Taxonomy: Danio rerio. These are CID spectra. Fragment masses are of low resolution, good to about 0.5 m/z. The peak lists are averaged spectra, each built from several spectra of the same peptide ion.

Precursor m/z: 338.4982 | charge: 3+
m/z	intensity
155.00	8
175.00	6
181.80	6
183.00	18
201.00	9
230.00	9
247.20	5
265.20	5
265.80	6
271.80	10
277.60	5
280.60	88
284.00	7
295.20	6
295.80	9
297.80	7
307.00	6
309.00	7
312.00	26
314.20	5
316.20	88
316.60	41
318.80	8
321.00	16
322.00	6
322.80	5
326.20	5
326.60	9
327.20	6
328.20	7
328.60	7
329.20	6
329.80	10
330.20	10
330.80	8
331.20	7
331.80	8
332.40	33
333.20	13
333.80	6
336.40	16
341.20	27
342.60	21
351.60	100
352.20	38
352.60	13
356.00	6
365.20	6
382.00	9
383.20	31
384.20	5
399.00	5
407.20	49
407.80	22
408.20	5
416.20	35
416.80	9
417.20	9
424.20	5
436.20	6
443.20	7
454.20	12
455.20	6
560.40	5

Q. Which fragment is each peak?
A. 175.00 (y1) | 280.60 (y4^2+) | 316.20 (y5^2+) | 416.20 (y7^2+) | 183.00 (b2) | 383.20 (b4) | 454.20 (b5) | 155.00 (a2) | 312.00 (b3 or y2) | 342.60 (b7-H2O^2+ or y6-H2O^2+) | 351.60 (y6^2+ or b7^2+) | 332.40 (precursor-H2O^3+) | 384.20 (b4 M+1)

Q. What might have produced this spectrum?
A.
1. E(pyro)AEAATFHR (0.99)

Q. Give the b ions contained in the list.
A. b2, b4 and b5.

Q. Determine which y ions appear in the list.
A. y1, y4, y5 and y7.